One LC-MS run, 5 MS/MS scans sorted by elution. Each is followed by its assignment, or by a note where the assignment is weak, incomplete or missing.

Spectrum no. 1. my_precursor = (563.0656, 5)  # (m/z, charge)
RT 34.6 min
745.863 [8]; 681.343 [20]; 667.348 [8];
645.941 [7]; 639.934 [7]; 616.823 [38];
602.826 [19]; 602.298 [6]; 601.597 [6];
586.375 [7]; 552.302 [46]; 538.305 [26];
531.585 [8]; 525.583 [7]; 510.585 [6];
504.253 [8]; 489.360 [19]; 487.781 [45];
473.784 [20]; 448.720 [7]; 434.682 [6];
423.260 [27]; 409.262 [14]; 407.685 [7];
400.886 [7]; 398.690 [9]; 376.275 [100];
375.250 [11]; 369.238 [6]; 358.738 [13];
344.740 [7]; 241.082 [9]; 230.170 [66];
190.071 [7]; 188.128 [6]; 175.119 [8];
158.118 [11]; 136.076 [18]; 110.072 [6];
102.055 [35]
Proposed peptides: {"[TMT6plex]-K[TMT6plex]EEEEEEEEYDEGSNLK[TMT6plex] + a calcium ion in place of two protons (+37.947 Da) (site open)": "strong, 90%"}
Annotation: [(376.275, "y1+"), (489.360, "y2+"), (358.738, "b2++"), (423.260, "b3++"), (487.781, "b4++"), (552.302, "b5++"), (616.823, "b6++"), (681.343, "b7++"), (745.863, "b8++"), (586.375, "y3-NH3+"), (448.720, "y6-H2O++"), (102.055, "imm E"), (136.076, "imm Y"), (230.170, "intact tag")]

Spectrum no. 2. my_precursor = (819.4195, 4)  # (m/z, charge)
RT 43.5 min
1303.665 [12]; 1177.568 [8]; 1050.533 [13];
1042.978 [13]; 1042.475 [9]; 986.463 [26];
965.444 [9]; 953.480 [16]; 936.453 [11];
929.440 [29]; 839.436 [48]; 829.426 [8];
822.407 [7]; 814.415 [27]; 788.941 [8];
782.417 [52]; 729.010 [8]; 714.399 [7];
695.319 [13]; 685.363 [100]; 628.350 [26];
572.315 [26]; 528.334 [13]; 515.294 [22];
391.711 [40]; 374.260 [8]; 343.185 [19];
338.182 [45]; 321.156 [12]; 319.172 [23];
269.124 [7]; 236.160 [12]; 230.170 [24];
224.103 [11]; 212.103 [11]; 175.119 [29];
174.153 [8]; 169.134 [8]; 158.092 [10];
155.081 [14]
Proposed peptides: unidentified

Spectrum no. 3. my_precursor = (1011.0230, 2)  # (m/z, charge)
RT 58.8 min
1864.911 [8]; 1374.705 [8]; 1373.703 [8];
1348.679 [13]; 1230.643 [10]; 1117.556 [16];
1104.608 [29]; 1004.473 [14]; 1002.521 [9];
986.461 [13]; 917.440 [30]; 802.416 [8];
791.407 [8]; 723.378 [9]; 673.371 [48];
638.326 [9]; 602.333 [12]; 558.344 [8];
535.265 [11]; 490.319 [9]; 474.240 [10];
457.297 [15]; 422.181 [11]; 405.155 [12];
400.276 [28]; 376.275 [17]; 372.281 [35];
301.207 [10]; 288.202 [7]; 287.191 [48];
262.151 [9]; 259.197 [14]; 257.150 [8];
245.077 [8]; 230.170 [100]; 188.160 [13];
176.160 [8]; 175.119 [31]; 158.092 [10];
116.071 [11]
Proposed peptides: {"[TMT6plex]-GLGTDEDSLIE[Methyl]IIC[Carbamidomethyl]SR": "strong, 90%"}
Annotation: [(175.119, "y1+"), (262.151, "y2+"), (422.181, "y3+"), (535.265, "y4+"), (791.407, "y6+"), (1104.608, "y9+"), (1348.679, "y11+"), (287.191, "b1+"), (400.276, "b2+"), (457.297, "b3+"), (558.344, "b4+"), (673.371, "b5+"), (802.416, "b6+"), (917.440, "b7+"), (1004.473, "b8+"), (1117.556, "b9+"), (1230.643, "b10+"), (1373.703, "b11+"), (158.092, "y1-NH3+"), (405.155, "y3-NH3+"), (986.461, "b8-H2O+"), (259.197, "a1+"), (372.281, "a2+"), (245.077, "internal DE"), (257.150, "internal IE[Methyl]"), (474.240, "internal IIC[Carbamidomethyl]S"), (230.170, "intact tag"), (1374.705, "b11+ isotope")]

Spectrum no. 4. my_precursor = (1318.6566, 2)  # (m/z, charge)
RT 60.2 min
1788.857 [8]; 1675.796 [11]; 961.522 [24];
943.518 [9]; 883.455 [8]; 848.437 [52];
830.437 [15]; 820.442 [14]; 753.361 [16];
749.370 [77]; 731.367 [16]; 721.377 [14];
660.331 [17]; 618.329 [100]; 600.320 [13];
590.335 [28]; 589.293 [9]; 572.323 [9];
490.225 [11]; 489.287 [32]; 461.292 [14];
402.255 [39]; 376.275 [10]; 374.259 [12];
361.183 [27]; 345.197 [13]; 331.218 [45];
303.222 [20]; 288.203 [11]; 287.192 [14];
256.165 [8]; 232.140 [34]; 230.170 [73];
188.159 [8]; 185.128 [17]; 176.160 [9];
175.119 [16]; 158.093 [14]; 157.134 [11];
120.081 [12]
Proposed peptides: {"[TMT6plex]-TASEMVLAD[Dehydrated]DNFSTIVAAVEEGR": "weak, 40%", "[TMT6plex]-TASEMVLADD[Dehydrated]NFSTIVAAVEEGR": "weak, 40%", "[TMT6plex]-TASEMVLADDNFS[Dehydrated]TIVAAVEEGR": "very weak, 5%"}
Positional isomers that this scan does not fully resolve.
Annotation (best match): [(175.119, "y1+"), (232.140, "y2+"), (361.183, "y3+"), (490.225, "y4+"), (589.293, "y5+"), (660.331, "y6+"), (731.367, "y7+"), (830.437, "y8+"), (943.518, "y9+"), (1675.796, "y16+"), (331.218, "b1+"), (402.255, "b2+"), (489.287, "b3+"), (618.329, "b4+"), (749.370, "b5+"), (848.437, "b6+"), (961.522, "b7+"), (158.093, "y1-NH3+"), (600.320, "b4-H2O+"), (303.222, "a1+"), (374.259, "a2+"), (461.292, "a3+"), (590.335, "a4+"), (721.377, "a5+"), (820.442, "a6+"), (157.134, "internal LA-CO"), (185.128, "internal LA"), (120.081, "imm F"), (230.170, "intact tag")]

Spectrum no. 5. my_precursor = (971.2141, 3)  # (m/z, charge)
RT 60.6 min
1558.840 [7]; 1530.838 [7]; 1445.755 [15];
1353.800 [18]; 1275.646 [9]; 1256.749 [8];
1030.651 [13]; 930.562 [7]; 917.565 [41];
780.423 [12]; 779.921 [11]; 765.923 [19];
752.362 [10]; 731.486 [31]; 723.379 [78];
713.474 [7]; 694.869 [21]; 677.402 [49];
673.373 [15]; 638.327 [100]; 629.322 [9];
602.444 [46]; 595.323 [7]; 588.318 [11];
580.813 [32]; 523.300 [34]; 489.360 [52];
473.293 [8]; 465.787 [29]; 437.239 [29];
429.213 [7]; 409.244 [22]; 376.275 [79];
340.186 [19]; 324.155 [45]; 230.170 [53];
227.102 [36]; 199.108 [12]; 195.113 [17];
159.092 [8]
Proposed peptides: {"[TMT6plex]-K[Succinyl]K[TMT6plex]DDDDLGIPPEIWELLK[TMT6plex]": "strong, 90%"}
Annotation: [(376.275, "y1+"), (489.360, "y2+"), (602.444, "y3+"), (731.486, "y4+"), (917.565, "y5+"), (1030.651, "y6+"), (1256.749, "y8+"), (1353.800, "y9+"), (677.402, "y9++"), (930.562, "b3+"), (465.787, "b3++"), (523.300, "b4++"), (580.813, "b5++"), (1275.646, "b6+"), (638.327, "b6++"), (694.869, "b7++"), (1445.755, "b8+"), (723.379, "b8++"), (1558.840, "b9+"), (779.921, "b9++"), (713.474, "y4-H2O+"), (629.322, "b6-H2O++"), (1530.838, "a9+"), (195.113, "internal PP"), (199.108, "internal PE-CO"), (227.102, "internal PE"), (324.155, "internal PPE"), (340.186, "internal PEI"), (429.213, "internal EIW"), (437.239, "internal IPPE"), (473.293, "internal K[TMT6plex]D"), (588.318, "internal K[TMT6plex]DD"), (752.362, "internal PPEIWE"), (159.092, "imm W"), (230.170, "intact tag"), (780.423, "b9++ isotope")]

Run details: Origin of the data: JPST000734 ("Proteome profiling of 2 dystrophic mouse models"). Sample organism: Mus musculus. Proteins were cut into peptides with trypsin. Spectra were acquired by HCD fragmentation; the instrument was Q Exactive.